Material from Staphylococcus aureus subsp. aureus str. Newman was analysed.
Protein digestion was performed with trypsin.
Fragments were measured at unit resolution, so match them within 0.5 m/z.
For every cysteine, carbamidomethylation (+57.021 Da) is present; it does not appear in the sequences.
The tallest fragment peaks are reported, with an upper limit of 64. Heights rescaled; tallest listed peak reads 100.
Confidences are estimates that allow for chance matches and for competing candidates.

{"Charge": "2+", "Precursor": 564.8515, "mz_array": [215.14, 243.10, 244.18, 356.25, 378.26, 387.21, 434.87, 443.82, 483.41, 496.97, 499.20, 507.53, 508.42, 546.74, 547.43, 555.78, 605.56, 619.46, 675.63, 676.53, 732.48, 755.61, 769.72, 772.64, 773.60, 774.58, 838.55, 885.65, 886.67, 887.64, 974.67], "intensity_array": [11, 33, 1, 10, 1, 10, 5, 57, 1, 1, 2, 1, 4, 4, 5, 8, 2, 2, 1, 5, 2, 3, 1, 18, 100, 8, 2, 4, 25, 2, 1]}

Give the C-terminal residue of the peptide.
K, lysine.

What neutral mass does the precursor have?
1127.688 Da, obtained as 2 × (m/z − 1.00728).

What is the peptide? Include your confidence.
#1 LELPASNIK(+8.01)K(+8.01) - 99%

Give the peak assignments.
y5: 605.56
y6: 676.53
y7: 773.60
y7 2+: 387.21
y8: 886.67
y8 2+: 443.82
y9 2+: 508.42
b2: 243.10
b3: 356.25
b8: 838.55
b9: 974.67
y7-H2O: 755.61
y8-H2O 2+: 434.87
a2: 215.14
y7 M+1: 774.58
y8 M+1: 887.64

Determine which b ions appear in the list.
b2, b3, b8 and b9.

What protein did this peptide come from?
Small ribosomal subunit protein uS8 (rpsH, A6QJ78), residues 25 to 34.